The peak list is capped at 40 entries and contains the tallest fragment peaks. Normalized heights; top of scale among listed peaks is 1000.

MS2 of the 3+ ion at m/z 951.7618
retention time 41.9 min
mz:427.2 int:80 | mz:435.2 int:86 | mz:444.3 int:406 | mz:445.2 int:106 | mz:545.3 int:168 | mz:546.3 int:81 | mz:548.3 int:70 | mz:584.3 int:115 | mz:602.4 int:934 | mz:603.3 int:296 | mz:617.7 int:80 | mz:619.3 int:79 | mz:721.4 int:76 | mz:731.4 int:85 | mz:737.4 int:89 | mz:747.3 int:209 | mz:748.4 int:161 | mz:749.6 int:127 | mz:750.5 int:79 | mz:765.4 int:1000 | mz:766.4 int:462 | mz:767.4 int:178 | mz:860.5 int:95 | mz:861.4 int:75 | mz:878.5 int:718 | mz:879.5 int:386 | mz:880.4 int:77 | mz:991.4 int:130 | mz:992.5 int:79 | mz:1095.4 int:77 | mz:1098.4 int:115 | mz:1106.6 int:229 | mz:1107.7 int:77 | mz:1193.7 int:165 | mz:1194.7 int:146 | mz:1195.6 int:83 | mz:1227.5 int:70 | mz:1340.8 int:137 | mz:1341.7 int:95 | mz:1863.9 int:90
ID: TSM(ox)SDGWGGSMIGTEFSDILYGTPTAR [45%]; else TSMSDGWGGSM(ox)IGTEFSDILYGTPTAR [45%]
Ions assigned for the first candidate: 444.3 (y4) | 545.3 (y5) | 602.4 (y6) | 765.4 (y7) | 878.5 (y8) | 991.4 (y9) | 1106.6 (y10) | 1193.7 (y11) | 1340.8 (y12) | 427.2 (y4-NH3) | 584.3 (y6-H2O) | 747.3 (y7-H2O) | 860.5 (y8-H2O) | 1095.4 (b11-H2O) | 445.2 (y4 isotope) | 546.3 (y5 isotope) | 603.3 (y6 isotope) | 766.4 (y7 isotope) | 879.5 (y8 isotope) | 992.5 (y9 isotope) | 1107.7 (y10 isotope) | 1194.7 (y11 isotope) | 1341.7 (y12 isotope)

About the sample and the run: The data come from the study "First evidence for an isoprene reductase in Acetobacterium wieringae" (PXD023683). Recorded for this sample: organism: enrichment culture (Acetobacterium wieringae and Comamonas sp.); material: cells; medium: H2/bicarbonate minimal medium; treatment: no isoprene; time: 10 days. Peptides were generated by digestion with trypsin. The fragmentation method was HCD, and the measurements were made on Orbitrap Fusion Lumos. MS2 resolution: low (0.5 m/z tolerance).